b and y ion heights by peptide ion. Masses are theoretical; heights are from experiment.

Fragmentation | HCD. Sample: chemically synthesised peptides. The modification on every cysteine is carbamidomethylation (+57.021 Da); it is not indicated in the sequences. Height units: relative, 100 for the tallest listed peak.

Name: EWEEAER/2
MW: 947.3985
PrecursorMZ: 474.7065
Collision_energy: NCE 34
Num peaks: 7
175.119 42 y1
304.162 20 y2
316.129 3 b2
375.199 62 y3
504.241 72 y4
633.284 100 y5
819.363 5 y6

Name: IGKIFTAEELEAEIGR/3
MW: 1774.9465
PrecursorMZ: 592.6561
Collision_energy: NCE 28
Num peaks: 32
171.113 2 b2
175.119 5 y1
232.140 25 y2
273.156 3 y5++
299.208 6 b3
337.677 2 y6++
345.224 28 y3
366.226 2 b7++
394.219 11 y7++
412.292 5 b4
430.747 10 b8++
474.267 43 y4
495.269 33 b9++
523.262 1 y9++
545.304 100 y5
551.811 10 b10++
559.360 9 b5
616.332 9 b11++
651.851 4 b12++
660.408 8 b6
674.347 99 y6
716.372 2 b13++
731.445 12 b7
787.431 30 y7
803.428 1 y14++
831.938 5 y15++
860.488 13 b8
916.473 12 y8
989.530 41 b9
1045.516 3 y9
1102.614 7 b10
1231.657 2 b11

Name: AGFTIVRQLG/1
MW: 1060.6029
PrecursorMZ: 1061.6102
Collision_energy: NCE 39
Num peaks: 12
129.066 4 b2
276.134 47 b3
317.182 8 y3
377.182 100 b4
473.283 18 y4
490.266 23 b5
572.352 10 y5
589.334 5 b6
685.436 8 y6
745.436 29 b7
873.494 8 b8
986.578 4 b9

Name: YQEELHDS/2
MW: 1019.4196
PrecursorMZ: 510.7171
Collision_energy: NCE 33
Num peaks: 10
106.050 27 y1
221.077 15 y2
292.129 57 b2
358.136 58 y3
421.172 4 b3
429.185 6 y7++
471.220 30 y4
600.262 21 y5
729.305 100 y6
857.364 19 y7

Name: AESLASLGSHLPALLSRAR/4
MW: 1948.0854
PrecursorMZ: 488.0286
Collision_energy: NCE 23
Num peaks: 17
201.087 27 b2
288.119 4 b3
426.586 2 y12+++
442.277 4 y8++
464.281 3 y13+++
493.291 14 y14+++
498.819 1 y9++
516.970 36 y15+++
554.665 15 y16+++
567.349 3 y10++
583.676 100 y17+++
610.865 3 y11++
626.690 5 y18+++
639.375 18 y12++
695.917 4 y13++
739.434 10 y14++
774.952 15 y15++

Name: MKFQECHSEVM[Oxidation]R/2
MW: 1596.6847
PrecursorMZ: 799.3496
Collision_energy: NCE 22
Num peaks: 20
175.119 14 y1
260.143 7 b2
407.211 13 b3
421.223 15 y3
550.265 11 y4
596.248 15 y9++
637.297 26 y5
664.312 17 b5
669.782 100 y10++
733.829 19 y11++
774.356 19 y6
824.343 9 b6
934.387 33 y7
961.402 18 b7
1063.430 18 y8
1177.476 16 b9
1191.488 20 y9
1276.545 8 b10
1338.557 13 y10
1423.580 8 b11

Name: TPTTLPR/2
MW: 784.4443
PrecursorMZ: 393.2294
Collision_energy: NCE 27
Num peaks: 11
175.119 3 y1
199.108 26 b2
243.655 1 y4++
272.172 16 y2
294.179 2 y5++
300.155 3 b3
342.706 100 y6++
385.256 18 y3
486.303 49 y4
587.351 81 y5
684.404 13 y6

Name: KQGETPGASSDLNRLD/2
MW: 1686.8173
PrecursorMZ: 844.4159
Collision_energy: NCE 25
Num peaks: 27
247.129 1 y2
257.161 17 b2
314.182 4 b3
403.230 4 y3
443.225 27 b4
517.273 7 y4
544.273 73 b5
572.783 18 y11++
623.307 6 y12++
630.357 42 y5
698.347 3 b7
716.339 1 y14++
721.355 24 b14++
745.384 5 y6
769.384 16 b8
777.897 67 b15++
780.368 56 y15++
832.416 9 y7
919.448 22 y8
943.448 1 b10
1047.506 8 y10
1058.475 20 b11
1144.559 100 y11
1171.559 2 b12
1245.607 19 y12
1285.602 2 b13
1431.671 2 y14

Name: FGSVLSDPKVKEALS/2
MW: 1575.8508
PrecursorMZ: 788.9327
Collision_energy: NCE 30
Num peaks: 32
205.097 25 b2
219.134 14 y2
290.171 2 y3
292.129 66 b3
391.198 34 b4
436.266 5 y8++
466.248 4 b9++
504.282 20 b5
537.295 3 y10++
547.309 23 y5
579.830 2 b11++
591.314 5 b6
593.838 15 y11++
643.372 9 y12++
644.351 11 b12++
646.377 8 y6
679.869 31 b13++
686.888 11 y13++
706.341 26 b7
715.398 12 y14++
736.411 31 b14++
774.472 2 y7
871.525 100 y8
986.552 11 y9
1030.557 8 b10
1073.584 33 y10
1158.652 6 b11
1186.668 27 y11
1285.736 2 y12
1287.694 4 b12
1358.731 6 b13
1372.768 1 y13